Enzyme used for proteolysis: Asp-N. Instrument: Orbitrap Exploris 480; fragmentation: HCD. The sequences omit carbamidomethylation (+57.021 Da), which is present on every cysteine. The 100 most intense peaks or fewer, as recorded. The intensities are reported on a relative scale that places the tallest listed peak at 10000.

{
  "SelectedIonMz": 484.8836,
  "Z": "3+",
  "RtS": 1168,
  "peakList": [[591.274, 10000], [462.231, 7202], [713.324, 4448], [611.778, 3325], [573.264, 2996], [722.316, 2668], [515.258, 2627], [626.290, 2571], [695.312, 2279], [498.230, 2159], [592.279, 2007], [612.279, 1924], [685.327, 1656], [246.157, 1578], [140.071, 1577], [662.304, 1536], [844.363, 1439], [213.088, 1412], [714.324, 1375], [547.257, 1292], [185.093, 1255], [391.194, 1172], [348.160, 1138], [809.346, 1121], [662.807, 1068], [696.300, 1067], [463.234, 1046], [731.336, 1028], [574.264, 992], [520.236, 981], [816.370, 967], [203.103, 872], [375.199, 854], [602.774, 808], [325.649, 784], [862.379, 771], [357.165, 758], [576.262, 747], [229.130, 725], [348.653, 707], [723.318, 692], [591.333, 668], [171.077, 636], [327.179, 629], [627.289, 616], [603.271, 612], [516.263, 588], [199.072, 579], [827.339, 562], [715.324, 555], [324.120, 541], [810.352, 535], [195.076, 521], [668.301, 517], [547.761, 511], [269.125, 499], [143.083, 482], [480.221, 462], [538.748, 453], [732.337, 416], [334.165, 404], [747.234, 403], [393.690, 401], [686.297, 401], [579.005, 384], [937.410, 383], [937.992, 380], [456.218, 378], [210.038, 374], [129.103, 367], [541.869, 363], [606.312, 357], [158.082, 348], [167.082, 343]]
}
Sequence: ETERQSMESERA, probability 99%
Monoisotopic mass: 1451.6311 Da | Mass error: -1.4 ppm | Cleavage: one end was not made by the enzyme | Order taken from the database: R11-A12
Peak labels: 203.103 [a2], 213.088 [b2-H2O], 229.130 [y2-NH3], 246.157 [y2], 357.165 [b6-H2O²⁺], 375.199 [y3], 462.231 [y4], 463.234 [y4+i], 498.230 [b4-H2O], 515.258 [internal TERQ], 516.263 [internal TERQ+i], 538.748 [y9-NH3²⁺], 547.257 [y9²⁺], 547.761 [y9²⁺+i], 573.264 [y5-H2O], 574.264 [y5-H2O+i], 591.274 [y5], 592.279 [y5+i], 602.774 [y10-H2O²⁺], 603.271 [y10-H2O²⁺+i], 611.778 [y10²⁺], 612.279 [y10²⁺+i], 626.290 [b5-H2O], 627.289 [b5-H2O+i], 662.304 [y11²⁺], 662.807 [y11²⁺+i], 713.324 [b6-H2O], 714.324 [b6-H2O+i], 715.324 [b6-H2O+2i], 722.316 [y6], 723.318 [y6+i], 731.336 [b6], 732.337 [b6+i], 809.346 [y7], 810.352 [y7+i], 844.363 [b7-H2O], 862.379 [b7], 937.410 [y8]